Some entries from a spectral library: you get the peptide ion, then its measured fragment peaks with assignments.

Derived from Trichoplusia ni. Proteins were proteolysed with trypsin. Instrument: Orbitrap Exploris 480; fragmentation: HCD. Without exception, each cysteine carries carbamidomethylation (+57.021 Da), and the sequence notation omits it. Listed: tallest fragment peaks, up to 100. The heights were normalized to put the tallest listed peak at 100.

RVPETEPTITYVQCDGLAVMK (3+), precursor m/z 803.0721
productMz:129.10, relInt:29, ann:y1-H2O;
productMz:130.09, relInt:10, ann:y1-NH3;
productMz:136.08, relInt:100, ann:immonium Y;
productMz:136.08, relInt:7;
productMz:147.11, relInt:30, ann:y1;
productMz:171.11, relInt:16, ann:int. GL;
productMz:181.10, relInt:9, ann:int. PT-H2O;
productMz:199.11, relInt:16, ann:int. PT;
productMz:200.10, relInt:18;
productMz:215.14, relInt:9, ann:int. TI;
productMz:228.14, relInt:9, ann:int. VQ;
productMz:235.15, relInt:13;
productMz:237.12, relInt:13, ann:int. TY-CO;
productMz:256.18, relInt:9, ann:b2;
productMz:265.12, relInt:18, ann:int. TY;
productMz:278.16, relInt:25, ann:y2;
productMz:326.15, relInt:10;
productMz:333.09, relInt:8, ann:int. CDG;
productMz:377.22, relInt:16, ann:y3;
productMz:395.23, relInt:23;
productMz:413.24, relInt:7, ann:int. PTIT;
productMz:444.12, relInt:8;
productMz:446.18, relInt:8, ann:int. CDGL;
productMz:448.26, relInt:32, ann:y4;
productMz:448.40, relInt:8;
productMz:482.27, relInt:7, ann:b4;
productMz:494.27, relInt:7;
productMz:502.24, relInt:14, ann:y9-H2O++;
productMz:503.28, relInt:13, ann:b9-H2O++;
productMz:512.28, relInt:8, ann:b9++;
productMz:528.70, relInt:7;
productMz:544.79, relInt:16;
productMz:553.80, relInt:29, ann:b10-H2O++;
productMz:557.20, relInt:9;
productMz:561.35, relInt:8, ann:y5;
productMz:562.81, relInt:18, ann:b10++;
productMz:583.32, relInt:13, ann:b5;
productMz:616.28, relInt:12;
productMz:618.37, relInt:20, ann:y6;
productMz:628.24, relInt:12;
productMz:684.37, relInt:10, ann:a6;
productMz:712.37, relInt:98, ann:b6;
productMz:733.40, relInt:12, ann:y7;
productMz:777.40, relInt:11;
productMz:781.45, relInt:9;
productMz:787.41, relInt:10;
productMz:793.08, relInt:14;
productMz:866.44, relInt:7;
productMz:875.42, relInt:10, ann:y8-H2O;
productMz:882.48, relInt:12, ann:a8;
productMz:892.46, relInt:34, ann:b8-H2O;
productMz:893.43, relInt:57, ann:y8;
productMz:895.43, relInt:11, ann:b15++;
productMz:903.12, relInt:11;
productMz:908.78, relInt:8;
productMz:910.47, relInt:58, ann:b8;
productMz:931.80, relInt:8;
productMz:933.13, relInt:8;
productMz:950.81, relInt:12;
productMz:974.15, relInt:10;
productMz:974.47, relInt:11;
productMz:979.83, relInt:12;
productMz:980.16, relInt:25;
productMz:995.56, relInt:20, ann:a9;
productMz:1004.47, relInt:33, ann:y9-NH3;
productMz:1021.48, relInt:46, ann:y9;
productMz:1023.56, relInt:40, ann:b9;
productMz:1024.55, relInt:14;
productMz:1106.59, relInt:64, ann:b10-H2O;
productMz:1120.56, relInt:42, ann:y10;
productMz:1124.61, relInt:29, ann:b10;
productMz:1179.61, relInt:8;
productMz:1181.09, relInt:8;
productMz:1283.62, relInt:22, ann:y11;
productMz:1287.67, relInt:29, ann:b11;
productMz:1384.68, relInt:18, ann:y12;
productMz:1386.72, relInt:9, ann:b12;
productMz:1387.74, relInt:13, ann:b12 isotope;
productMz:1515.79, relInt:13
Chance of being right: 99%

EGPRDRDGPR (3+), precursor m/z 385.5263
productMz:140.30, relInt:2;
productMz:141.07, relInt:6;
productMz:147.11, relInt:3;
productMz:155.08, relInt:3, ann:int. GP;
productMz:159.08, relInt:4, ann:a2;
productMz:166.06, relInt:2;
productMz:169.06, relInt:9, ann:b2-H2O;
productMz:173.72, relInt:3;
productMz:175.12, relInt:21, ann:y1;
productMz:181.10, relInt:2;
productMz:192.60, relInt:3;
productMz:192.62, relInt:3;
productMz:207.08, relInt:4;
productMz:225.10, relInt:2;
productMz:237.14, relInt:3;
productMz:272.17, relInt:10, ann:y2;
productMz:291.66, relInt:3, ann:y5-H2O++;
productMz:300.67, relInt:27, ann:y5++;
productMz:302.14, relInt:7;
productMz:302.64, relInt:10;
productMz:303.82, relInt:4;
productMz:317.65, relInt:3;
productMz:317.83, relInt:22;
productMz:323.51, relInt:11, ann:y8+++;
productMz:328.51, relInt:4;
productMz:329.20, relInt:49, ann:y3;
productMz:336.84, relInt:26;
productMz:339.18, relInt:3;
productMz:342.51, relInt:100, ann:y9+++;
productMz:349.17, relInt:5, ann:y6-H2O++;
productMz:349.67, relInt:3, ann:y6-NH3++;
productMz:352.67, relInt:3;
productMz:353.84, relInt:5;
productMz:356.18, relInt:11, ann:b6++;
productMz:358.18, relInt:17, ann:y6++;
productMz:359.52, relInt:4;
productMz:359.84, relInt:17;
productMz:365.19, relInt:13;
productMz:366.66, relInt:3;
productMz:367.85, relInt:6;
productMz:369.16, relInt:3;
productMz:373.85, relInt:16;
productMz:378.20, relInt:3;
productMz:379.53, relInt:59, ann:p-H2O+++;
productMz:404.69, relInt:10, ann:b7-H2O++;
productMz:405.21, relInt:3;
productMz:406.21, relInt:5;
productMz:409.19, relInt:4;
productMz:413.70, relInt:17, ann:b7++;
productMz:415.22, relInt:3;
productMz:419.20, relInt:4;
productMz:422.22, relInt:4, ann:b4-H2O;
productMz:426.21, relInt:6, ann:y4-H2O;
productMz:427.72, relInt:15, ann:y7-NH3++;
productMz:433.20, relInt:13, ann:b8-H2O++;
productMz:435.22, relInt:5;
productMz:437.63, relInt:3;
productMz:441.72, relInt:3;
productMz:442.21, relInt:7, ann:b8++;
productMz:444.19, relInt:3, ann:int. DRDG;
productMz:444.22, relInt:12, ann:y4;
productMz:455.24, relInt:3;
productMz:467.73, relInt:3;
productMz:476.24, relInt:25, ann:y8-NH3++;
productMz:483.27, relInt:4;
productMz:490.24, relInt:4;
productMz:490.74, relInt:5, ann:b9++;
productMz:491.73, relInt:3;
productMz:492.25, relInt:3;
productMz:499.74, relInt:9;
productMz:504.76, relInt:20, ann:y9-NH3++;
productMz:535.26, relInt:6;
productMz:537.25, relInt:5, ann:b5-H2O;
productMz:554.28, relInt:5;
productMz:555.25, relInt:8, ann:b5;
productMz:569.28, relInt:3;
productMz:622.29, relInt:6;
productMz:632.27, relInt:7;
productMz:680.32, relInt:4;
productMz:726.76, relInt:3;
productMz:747.41, relInt:4
Chance of being right: 99%

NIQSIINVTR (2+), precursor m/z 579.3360
productMz:120.08, relInt:14;
productMz:129.10, relInt:6;
productMz:136.08, relInt:13;
productMz:138.18, relInt:5;
productMz:141.10, relInt:8;
productMz:155.12, relInt:11;
productMz:158.09, relInt:5, ann:y1-NH3;
productMz:175.12, relInt:11, ann:y1;
productMz:182.00, relInt:6;
productMz:183.11, relInt:15;
productMz:199.18, relInt:5;
productMz:200.14, relInt:100, ann:a2;
productMz:208.68, relInt:5;
productMz:212.00, relInt:5;
productMz:228.14, relInt:17, ann:b2;
productMz:234.15, relInt:4;
productMz:235.15, relInt:6;
productMz:276.17, relInt:6, ann:y2;
productMz:299.82, relInt:5;
productMz:339.17, relInt:6, ann:b3-NH3;
productMz:425.22, relInt:7, ann:b4-H2O;
productMz:456.77, relInt:13, ann:y8-H2O++;
productMz:480.12, relInt:5;
productMz:489.28, relInt:20, ann:y4;
productMz:532.68, relInt:5;
productMz:543.31, relInt:5;
productMz:602.36, relInt:42, ann:y5;
productMz:708.14, relInt:5;
productMz:715.45, relInt:13, ann:y6;
productMz:802.48, relInt:63, ann:y7;
productMz:875.64, relInt:6;
productMz:912.53, relInt:11, ann:y8-H2O;
productMz:930.54, relInt:93, ann:y8;
productMz:987.90, relInt:6;
productMz:1053.61, relInt:13
Chance of being right: 99%

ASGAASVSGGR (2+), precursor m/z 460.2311
productMz:126.06, relInt:4;
productMz:129.07, relInt:9, ann:int. GA;
productMz:129.10, relInt:44;
productMz:130.09, relInt:4;
productMz:131.08, relInt:21, ann:a2;
productMz:141.07, relInt:10, ann:b2-H2O;
productMz:141.10, relInt:17;
productMz:143.08, relInt:5, ann:int. AA;
productMz:145.06, relInt:5, ann:int. SG;
productMz:147.11, relInt:6;
productMz:153.07, relInt:7;
productMz:155.08, relInt:4;
productMz:157.10, relInt:5;
productMz:158.09, relInt:4, ann:y1-NH3;
productMz:159.08, relInt:19, ann:b2;
productMz:159.10, relInt:5;
productMz:166.17, relInt:3;
productMz:169.10, relInt:16;
productMz:171.08, relInt:7;
productMz:175.12, relInt:19, ann:y1;
productMz:180.11, relInt:4;
productMz:181.10, relInt:6;
productMz:183.08, relInt:4;
productMz:185.09, relInt:8;
productMz:189.09, relInt:5;
productMz:197.13, relInt:6;
productMz:198.09, relInt:52, ann:b3-H2O;
productMz:198.10, relInt:3;
productMz:199.07, relInt:4;
productMz:199.18, relInt:11;
productMz:200.10, relInt:7, ann:int. GAA;
productMz:208.11, relInt:10;
productMz:209.09, relInt:15;
productMz:215.12, relInt:3, ann:y2-NH3;
productMz:216.10, relInt:36, ann:b3;
productMz:216.14, relInt:5;
productMz:217.08, relInt:4;
productMz:226.08, relInt:4;
productMz:226.12, relInt:7;
productMz:229.13, relInt:3, ann:y5-H2O++;
productMz:241.13, relInt:4;
productMz:242.12, relInt:9;
productMz:244.10, relInt:4;
productMz:248.30, relInt:3;
productMz:259.14, relInt:19, ann:a4;
productMz:269.13, relInt:10, ann:b4-H2O;
productMz:275.21, relInt:6;
productMz:285.12, relInt:3;
productMz:287.14, relInt:21, ann:b4;
productMz:288.20, relInt:11;
productMz:289.16, relInt:10, ann:y3;
productMz:313.15, relInt:5;
productMz:337.73, relInt:3;
productMz:347.70, relInt:7;
productMz:356.16, relInt:4;
productMz:358.18, relInt:3, ann:b5;
productMz:359.17, relInt:9, ann:y4-NH3;
productMz:376.20, relInt:41, ann:y4;
productMz:384.19, relInt:3;
productMz:384.23, relInt:4;
productMz:387.21, relInt:3;
productMz:395.20, relInt:3;
productMz:398.72, relInt:5;
productMz:407.73, relInt:39;
productMz:408.72, relInt:4;
productMz:415.72, relInt:4;
productMz:417.25, relInt:7;
productMz:422.22, relInt:3;
productMz:424.73, relInt:10;
productMz:442.74, relInt:4;
productMz:443.24, relInt:3;
productMz:450.73, relInt:5;
productMz:451.24, relInt:8;
productMz:475.27, relInt:29, ann:y5;
productMz:477.27, relInt:6;
productMz:504.28, relInt:25;
productMz:512.24, relInt:3;
productMz:529.27, relInt:3;
productMz:548.28, relInt:4;
productMz:562.30, relInt:100, ann:y6;
productMz:567.76, relInt:4;
productMz:573.05, relInt:3;
productMz:582.29, relInt:3;
productMz:597.34, relInt:12;
productMz:599.32, relInt:3;
productMz:600.30, relInt:4;
productMz:615.33, relInt:5, ann:y7-H2O;
productMz:632.38, relInt:8;
productMz:633.34, relInt:89, ann:y7;
productMz:643.35, relInt:4;
productMz:662.33, relInt:3;
productMz:677.33, relInt:4;
productMz:694.39, relInt:18;
productMz:704.37, relInt:20, ann:y8;
productMz:733.39, relInt:3;
productMz:751.40, relInt:4;
productMz:761.40, relInt:54, ann:y9;
productMz:807.39, relInt:7;
productMz:814.45, relInt:4;
productMz:848.43, relInt:9, ann:y10
Chance of being right: 99%